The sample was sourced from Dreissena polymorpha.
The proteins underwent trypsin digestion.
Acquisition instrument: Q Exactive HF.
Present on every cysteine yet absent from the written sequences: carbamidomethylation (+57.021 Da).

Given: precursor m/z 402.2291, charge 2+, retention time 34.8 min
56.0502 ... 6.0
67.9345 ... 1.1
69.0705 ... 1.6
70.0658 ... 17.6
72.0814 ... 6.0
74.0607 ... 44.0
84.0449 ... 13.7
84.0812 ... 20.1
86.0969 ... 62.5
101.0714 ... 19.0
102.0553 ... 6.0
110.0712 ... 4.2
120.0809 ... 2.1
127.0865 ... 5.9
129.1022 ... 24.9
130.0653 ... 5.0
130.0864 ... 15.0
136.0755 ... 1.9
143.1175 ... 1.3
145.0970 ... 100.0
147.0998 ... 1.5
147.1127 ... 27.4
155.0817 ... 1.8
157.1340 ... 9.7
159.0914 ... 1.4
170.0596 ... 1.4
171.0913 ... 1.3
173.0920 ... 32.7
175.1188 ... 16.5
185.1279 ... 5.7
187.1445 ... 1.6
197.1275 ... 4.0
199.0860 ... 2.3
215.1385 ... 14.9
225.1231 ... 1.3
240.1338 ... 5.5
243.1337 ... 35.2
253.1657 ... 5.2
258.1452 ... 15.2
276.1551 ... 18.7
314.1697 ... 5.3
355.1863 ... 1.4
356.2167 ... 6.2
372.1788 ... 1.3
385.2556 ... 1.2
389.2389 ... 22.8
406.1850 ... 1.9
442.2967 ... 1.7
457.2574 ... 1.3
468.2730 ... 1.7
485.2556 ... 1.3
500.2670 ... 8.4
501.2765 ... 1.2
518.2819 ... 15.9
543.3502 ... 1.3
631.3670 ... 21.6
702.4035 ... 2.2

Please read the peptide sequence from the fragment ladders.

Neutral mass 802.444 Da (precursor m/z 402.2291, 2+).

The y ladder begins at 19.018 (water plus a proton) and is read from the C-terminus:
y1 147.1127: +128.0949 = K
y2 276.1551: +129.0424 = E
y3 389.2389: +113.0838 = L/I
y4 518.2819: +129.0430 = E
y5 631.3670: +113.0851 = L/I
y6 702.4035: +71.0365 = A
Subtract the last y ion from the whole peptide (MH+): 101.05 = T

The matched sequence, TALELEK, has a theoretical mass of 802.444 Da. The ladders do not distinguish L from I.

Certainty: very high
Ions assigned:
| m/z | ion |
|---|---|
| 74.0607 | a1 |
| 84.0449 | Imm-E-H2O |
| 84.0812 | Imm-K-NH3 |
| 86.0969 | Imm-L/I |
| 102.0553 | Imm-E |
| 129.1022 | y1-H2O |
| 130.0864 | y1-NH3 |
| 145.0970 | a2 |
| 147.1127 | y1 |
| 155.0817 | b2-H2O |
| 157.1340 | internal AL-CO |
| 173.0920 | b2 |
| 185.1279 | internal AL |
| 215.1385 | internal LE-CO |
| 225.1231 | internal LE-H2O |
| 243.1337 | internal LE |
| 258.1452 | y2-H2O |
| 276.1551 | y2 |
| 314.1697 | internal ALE |
| 356.2167 | internal LEL |
| 372.1788 | internal ELE |
| 389.2389 | y3 |
| 500.2670 | y4-H2O |
| 518.2819 | y4 |
| 631.3670 | y5 |
| 702.4035 | y6 |